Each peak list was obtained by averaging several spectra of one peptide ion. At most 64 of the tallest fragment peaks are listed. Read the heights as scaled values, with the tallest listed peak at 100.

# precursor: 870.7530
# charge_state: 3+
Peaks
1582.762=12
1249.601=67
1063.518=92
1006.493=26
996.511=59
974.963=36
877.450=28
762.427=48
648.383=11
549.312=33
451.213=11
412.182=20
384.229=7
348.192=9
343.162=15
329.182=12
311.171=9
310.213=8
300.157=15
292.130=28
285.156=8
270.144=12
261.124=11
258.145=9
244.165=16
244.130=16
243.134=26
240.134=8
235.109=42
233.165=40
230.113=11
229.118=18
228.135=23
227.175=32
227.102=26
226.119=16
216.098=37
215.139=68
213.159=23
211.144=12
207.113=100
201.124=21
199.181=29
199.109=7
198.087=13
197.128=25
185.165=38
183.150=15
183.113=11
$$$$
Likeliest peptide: SFIN(+0.98)TVPHMSFVWGEDNVNFLR
Confidence in the match: 90%
PTMs: deamidation on N4; Molecular formula: C120H172N30O34S; Monoisotopic mass: 2609.2373 Da; Protein's organism: Escherichia coli; Order not fixed by the main ion series: S1-F2, N4-M9, S10-V12, N19-R22
Assigned peaks: 207.113 is a2, 235.109 is b2, 348.192 is b3, 549.312 is y4, 648.383 is y5, 762.427 is y6, 877.450 is y7, 1006.493 is y8, 1063.518 is y9, 1249.601 is y10, 1582.762 is y13

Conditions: The sample originates from Escherichia coli. Note that fragmentation was by HCD.